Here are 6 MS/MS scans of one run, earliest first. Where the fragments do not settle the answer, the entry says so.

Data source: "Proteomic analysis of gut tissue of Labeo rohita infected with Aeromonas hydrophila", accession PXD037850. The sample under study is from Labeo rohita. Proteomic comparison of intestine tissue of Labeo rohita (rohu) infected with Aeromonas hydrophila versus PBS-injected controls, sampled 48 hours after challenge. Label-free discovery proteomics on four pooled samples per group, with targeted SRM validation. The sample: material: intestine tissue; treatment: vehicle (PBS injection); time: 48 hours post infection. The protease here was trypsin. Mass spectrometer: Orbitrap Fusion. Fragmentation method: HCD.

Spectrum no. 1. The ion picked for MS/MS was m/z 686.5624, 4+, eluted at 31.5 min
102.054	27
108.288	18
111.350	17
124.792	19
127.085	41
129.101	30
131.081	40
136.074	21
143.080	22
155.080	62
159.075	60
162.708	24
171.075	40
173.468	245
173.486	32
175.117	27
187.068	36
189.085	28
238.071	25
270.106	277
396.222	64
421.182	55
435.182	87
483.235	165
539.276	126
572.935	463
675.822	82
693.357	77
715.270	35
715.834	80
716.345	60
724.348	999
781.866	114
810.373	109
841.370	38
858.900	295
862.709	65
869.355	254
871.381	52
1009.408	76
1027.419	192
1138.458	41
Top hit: GTP(ox)GPKGDDGEPGDPGTDNNRP(ox)GPPGPR
Reliability: long shot
Next best: GTP(ox)GPKGDDGEPGDPGTDNNRPGPP(ox)GPR [long shot]
Positional isomers that this scan does not fully resolve.
Matched peaks (best match): 102.054: E immonium | 127.085: int. GP-CO | 131.081: a2 | 143.080: int. P(ox)G-CO | 155.080: int. GP | 159.075: b2 | 171.075: int. P(ox)G | 175.117: y1 | 187.068: int. GE | 270.106: int. PGD | 396.222: int. P(ox)GPK | 421.182: b9^2+ | 483.235: y14^3+ | 539.276: y10^2+ | 572.935: y17^3+ | 675.822: y13^2+ | 693.357: y7 | 715.834: y14-NH3^2+ | 724.348: y14^2+ | 781.866: y15^2+ | 810.373: y16^2+ | 858.900: y17^2+ | 1009.408: b11-H2O | 1027.419: b11

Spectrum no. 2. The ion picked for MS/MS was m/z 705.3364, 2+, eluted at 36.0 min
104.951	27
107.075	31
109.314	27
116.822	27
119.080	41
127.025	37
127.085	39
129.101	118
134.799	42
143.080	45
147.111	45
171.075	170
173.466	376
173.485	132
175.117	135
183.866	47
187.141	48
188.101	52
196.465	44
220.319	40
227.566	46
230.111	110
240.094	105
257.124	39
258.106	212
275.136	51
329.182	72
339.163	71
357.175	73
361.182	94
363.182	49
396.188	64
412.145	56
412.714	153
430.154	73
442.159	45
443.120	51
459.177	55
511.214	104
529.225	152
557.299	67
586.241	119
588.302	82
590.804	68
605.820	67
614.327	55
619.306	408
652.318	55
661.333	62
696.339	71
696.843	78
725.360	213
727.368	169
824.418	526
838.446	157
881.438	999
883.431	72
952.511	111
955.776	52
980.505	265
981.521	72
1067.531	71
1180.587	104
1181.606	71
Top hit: GDP(ox)GSVGPP(ox)GPVGER
Reliability: likely
Matched peaks: 143.080: int. P(ox)G-CO | 171.075: int. P(ox)G | 175.117: y1 | 258.106: a3 | 357.175: int. P(ox)GSV | 361.182: y3 | 412.145: b5-H2O | 412.714: y8^2+ | 430.154: b5 | 511.214: b6-H2O | 529.225: b6 | 557.299: y5 | 586.241: b7 | 614.327: y6 | 619.306: y13^2+ | 727.368: y7 | 824.418: y8 | 881.438: y9 | 980.505: y10 | 1067.531: y11

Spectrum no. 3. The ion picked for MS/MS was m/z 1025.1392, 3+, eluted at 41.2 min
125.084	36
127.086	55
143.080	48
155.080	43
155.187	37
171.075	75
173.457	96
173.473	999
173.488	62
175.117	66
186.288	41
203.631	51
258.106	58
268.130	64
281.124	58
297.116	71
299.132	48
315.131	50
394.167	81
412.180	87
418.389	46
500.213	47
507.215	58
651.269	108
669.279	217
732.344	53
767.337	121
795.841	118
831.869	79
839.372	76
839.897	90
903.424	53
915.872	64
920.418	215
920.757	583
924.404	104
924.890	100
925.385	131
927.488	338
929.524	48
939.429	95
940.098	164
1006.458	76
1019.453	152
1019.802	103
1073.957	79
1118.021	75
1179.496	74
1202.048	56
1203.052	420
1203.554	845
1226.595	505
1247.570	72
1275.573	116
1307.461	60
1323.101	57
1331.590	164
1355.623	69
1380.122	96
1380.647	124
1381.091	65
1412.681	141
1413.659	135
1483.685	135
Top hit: GP(ox)SGPP(ox)GSP(ox)GPQGFQGHAGEP(ox)GEP(ox)GQAGAVGVR
Reliability: long shot
Matched peaks: 143.080: a2 | 171.075: b2 | 175.117: y1 | 258.106: b3 | 297.116: b4-H2O | 299.132: int. P(ox)GQ | 315.131: b4 | 394.167: b5-H2O | 412.180: b5 | 507.215: b6-H2O | 651.269: b8-H2O | 669.279: b8 | 795.841: b17^2+ | 903.424: y19^2+ | 915.872: b20-NH3^2+ | 924.404: b20^2+ | 927.488: y10 | 939.429: y30^3+ | 1019.453: parent-NH3^3+ | 1073.957: b23^2+ | 1118.021: y23^2+ | 1203.052: y25^2+ | 1203.554: y25^2+ 13C | 1226.595: y13 | 1323.101: y28-NH3^2+ | 1331.590: y28^2+ | 1355.623: y14 | 1380.122: y29^2+ | 1412.681: y15 | 1483.685: y16

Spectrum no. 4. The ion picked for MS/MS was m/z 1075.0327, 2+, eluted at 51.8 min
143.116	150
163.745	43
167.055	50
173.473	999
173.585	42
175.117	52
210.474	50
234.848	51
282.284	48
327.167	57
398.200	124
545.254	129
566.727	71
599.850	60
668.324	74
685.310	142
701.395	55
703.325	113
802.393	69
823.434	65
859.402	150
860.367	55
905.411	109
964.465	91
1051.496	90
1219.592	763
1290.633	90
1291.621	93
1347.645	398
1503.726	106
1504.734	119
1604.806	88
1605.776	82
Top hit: (cam)-LSSAETGVGAPASGPAAAGTYTR
Reliability: toss-up
Matched peaks: 143.116: a1 | 175.117: y1 | 327.167: b3-H2O | 398.200: b4-H2O | 545.254: b5 | 668.324: y6 | 685.310: b7-H2O | 703.325: b7 | 802.393: b8 | 859.402: b9 | 964.465: y10 | 1051.496: y11 | 1219.592: y13 | 1290.633: y14 | 1347.645: y15 | 1503.726: y17 | 1504.734: y17 13C | 1604.806: y18

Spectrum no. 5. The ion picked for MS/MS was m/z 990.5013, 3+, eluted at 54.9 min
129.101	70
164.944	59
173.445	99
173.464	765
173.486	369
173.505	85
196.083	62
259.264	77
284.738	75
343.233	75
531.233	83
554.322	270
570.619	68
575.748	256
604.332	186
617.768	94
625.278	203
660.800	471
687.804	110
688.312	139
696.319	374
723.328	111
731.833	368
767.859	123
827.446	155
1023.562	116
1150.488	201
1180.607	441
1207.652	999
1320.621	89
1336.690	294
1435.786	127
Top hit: KSENNSSSSSAAVAAAAVEPSPVTTAPNPVK selected as M+1
Reliability: very likely
Matched peaks: 129.101: y1-H2O | 343.233: y3 | 531.233: b11-H2O^2+ | 554.322: y5 | 575.748: b12^2+ | 604.332: y12^2+ | 625.278: b13^2+ | 660.800: b14^2+ | 687.804: b15-NH3^2+ | 696.319: b15^2+ | 723.328: b16-NH3^2+ | 731.833: b16^2+ | 827.446: y8 | 1023.562: y10 | 1150.488: b12 | 1207.652: y12 | 1320.621: b14 | 1336.690: y13 | 1435.786: y14

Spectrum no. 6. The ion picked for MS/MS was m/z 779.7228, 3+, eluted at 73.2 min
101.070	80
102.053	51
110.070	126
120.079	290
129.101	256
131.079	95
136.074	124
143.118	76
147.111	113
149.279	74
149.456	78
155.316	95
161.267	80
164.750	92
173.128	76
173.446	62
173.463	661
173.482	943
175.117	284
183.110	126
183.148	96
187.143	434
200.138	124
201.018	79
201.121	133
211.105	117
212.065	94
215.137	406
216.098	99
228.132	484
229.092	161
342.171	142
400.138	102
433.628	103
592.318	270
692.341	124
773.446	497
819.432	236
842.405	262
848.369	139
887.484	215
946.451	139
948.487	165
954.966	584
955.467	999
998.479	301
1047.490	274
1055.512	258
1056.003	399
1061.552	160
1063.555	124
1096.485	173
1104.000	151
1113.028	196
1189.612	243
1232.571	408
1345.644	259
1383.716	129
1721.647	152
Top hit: INNSPQNWH(cam)QLENIGNFVR
Reliability: very likely
Matched peaks: 101.070: Q immonium | 102.053: E immonium | 110.070: H immonium | 120.079: F immonium | 175.117: y1 | 200.138: a2 | 211.105: b2-NH3 | 228.132: b2 | 342.171: b3 | 592.318: y5 | 692.341: y11^2+ | 819.432: y7 | 842.405: y13^2+ | 848.369: int. PQNWH(cam)Q | 946.451: y15-NH3^2+ | 948.487: y8 | 954.966: y15^2+ | 955.467: y15^2+ 13C | 998.479: y16^2+ | 1055.512: y17^2+ | 1061.552: y9 | 1104.000: y18-NH3^2+ | 1189.612: y10 | 1383.716: y11